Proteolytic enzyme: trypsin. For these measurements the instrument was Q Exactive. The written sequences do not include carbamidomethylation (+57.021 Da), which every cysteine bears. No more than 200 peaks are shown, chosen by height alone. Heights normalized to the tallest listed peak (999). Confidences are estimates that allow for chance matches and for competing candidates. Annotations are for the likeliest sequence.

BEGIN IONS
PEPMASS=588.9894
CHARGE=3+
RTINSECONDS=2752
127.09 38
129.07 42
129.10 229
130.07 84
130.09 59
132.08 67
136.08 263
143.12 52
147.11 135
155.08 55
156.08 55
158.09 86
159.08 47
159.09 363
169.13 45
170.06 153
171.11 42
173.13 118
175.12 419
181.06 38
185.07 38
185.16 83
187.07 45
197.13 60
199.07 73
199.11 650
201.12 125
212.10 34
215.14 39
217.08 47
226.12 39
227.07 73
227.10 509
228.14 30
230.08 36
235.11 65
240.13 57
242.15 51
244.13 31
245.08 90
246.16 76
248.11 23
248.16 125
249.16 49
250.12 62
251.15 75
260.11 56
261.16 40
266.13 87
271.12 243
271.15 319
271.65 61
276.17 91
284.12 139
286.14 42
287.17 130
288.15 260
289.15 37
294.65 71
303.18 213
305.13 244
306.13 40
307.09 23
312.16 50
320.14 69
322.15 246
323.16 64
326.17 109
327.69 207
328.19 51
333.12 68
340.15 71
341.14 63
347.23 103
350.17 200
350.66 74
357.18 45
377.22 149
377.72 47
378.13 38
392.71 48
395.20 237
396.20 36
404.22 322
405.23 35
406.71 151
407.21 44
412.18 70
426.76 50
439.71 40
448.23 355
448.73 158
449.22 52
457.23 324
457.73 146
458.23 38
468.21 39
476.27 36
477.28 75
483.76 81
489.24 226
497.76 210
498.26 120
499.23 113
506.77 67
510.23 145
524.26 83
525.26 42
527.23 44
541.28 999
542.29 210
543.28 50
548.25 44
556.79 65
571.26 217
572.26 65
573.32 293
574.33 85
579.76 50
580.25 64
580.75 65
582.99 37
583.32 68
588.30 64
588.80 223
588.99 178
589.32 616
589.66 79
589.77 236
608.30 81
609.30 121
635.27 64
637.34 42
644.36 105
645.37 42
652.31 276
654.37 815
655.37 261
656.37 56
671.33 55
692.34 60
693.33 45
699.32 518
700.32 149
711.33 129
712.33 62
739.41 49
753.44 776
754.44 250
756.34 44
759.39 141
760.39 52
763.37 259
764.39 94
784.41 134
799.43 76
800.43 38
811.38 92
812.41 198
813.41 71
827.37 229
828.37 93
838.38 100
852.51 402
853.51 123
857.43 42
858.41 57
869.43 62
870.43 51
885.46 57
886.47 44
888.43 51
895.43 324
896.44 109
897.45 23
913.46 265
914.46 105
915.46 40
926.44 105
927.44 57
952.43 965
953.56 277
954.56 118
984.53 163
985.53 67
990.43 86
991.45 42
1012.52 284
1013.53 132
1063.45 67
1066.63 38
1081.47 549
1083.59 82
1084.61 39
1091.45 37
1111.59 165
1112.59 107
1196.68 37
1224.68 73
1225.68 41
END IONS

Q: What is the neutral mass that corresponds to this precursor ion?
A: 1763.946 Da, calculated as (m/z − 1.00728) × 3.

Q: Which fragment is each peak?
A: 541.28 -> y4 | 654.37 -> y5 | 753.44 -> y6 | 699.32 -> b6 | 175.12 -> y1 | 852.51 -> y7 | 448.23 -> b8-18^2 | 457.23 -> b8^2 | 404.22 -> y3 | 271.15 -> y4^2 | 1012.52 -> b9 | 913.46 -> b8 | 655.37 -> y5 13C | 288.15 -> b2 | 754.44 -> y6 13C | 271.12 -> b2-17 | 571.26 -> b5 | 497.76 -> b9-18^2 | 542.29 -> y4 13C | 327.69 -> y5^2 | 350.17 -> b6^2 | 812.41 -> b7 | 588.99 -> precursor^3 | 1111.59 -> b10 | 984.53 -> a9 | 448.73 -> b8-18^2 13C | 406.71 -> b7^2 | 700.32 -> b6 13C | 377.22 -> y6^2 | 457.73 -> b8^2 13C | 284.12 -> internal-PGE | 784.41 -> a7 | 1013.53 -> b9 13C | 201.12 -> internal-TV | 853.51 -> y7 13C | 498.26 -> b9-18^2 13C | 173.13 -> internal-TV-28 | 1112.59 -> b10 13C | 914.46 -> b8 13C | 276.17 -> y2 | 266.13 -> internal-HQ | 158.09 -> y1-17 | 524.26 -> y4-17 | 1083.59 -> a10 | 251.15 -> internal-LH | 477.28 -> y8^2 | 1224.68 -> b11 | 813.41 -> b7 13C | 412.18 -> internal-PGEQ | 583.32 -> precursor-17^3 | 506.77 -> b9^2 | 985.53 -> a9 13C | 572.26 -> b5 13C | 271.65 -> y4^2 13C | 197.13 -> internal-LT-18 | 885.46 -> a8 | 671.33 -> a6 | 155.08 -> internal-PG | 449.22 -> b8-18^2 13C2 | 328.19 -> y5^2 13C | 242.15 -> internal-QL | 426.76 -> y7^2 | 739.41 -> y13^2 | 377.72 -> y6^2 13C | 159.08 -> internal-GE-28 | 187.07 -> internal-GE | 407.21 -> b7^2 13C | 886.47 -> a8 13C | 637.34 -> y5-17 | 525.26 -> internal-PGEQL | 1225.68 -> b11 13C | 215.14 -> internal-LT | 1084.61 -> a10 13C | 127.09 -> internal-PG-28 | 458.23 -> b8^2 13C2 | 1066.63 -> y9 | 289.15 -> b2 13C | 1196.68 -> a11 | 582.99 -> precursor-18^3 | 405.23 -> y3 13C

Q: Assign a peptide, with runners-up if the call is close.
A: MRPGEQLTVVLHQTR
Assignment confidence: almost certain
Probably co-isolated: EDLQKDFEDAPEVTK, 3+, precursor 588.62. Ions: 147.11 -> y1 | 245.08 -> b2 | 248.16 -> y2 | 347.23 -> y3 | 476.27 -> y4 | 573.32 -> y5 | 644.36 -> y6 | 759.39 -> y7 | 888.43 -> y8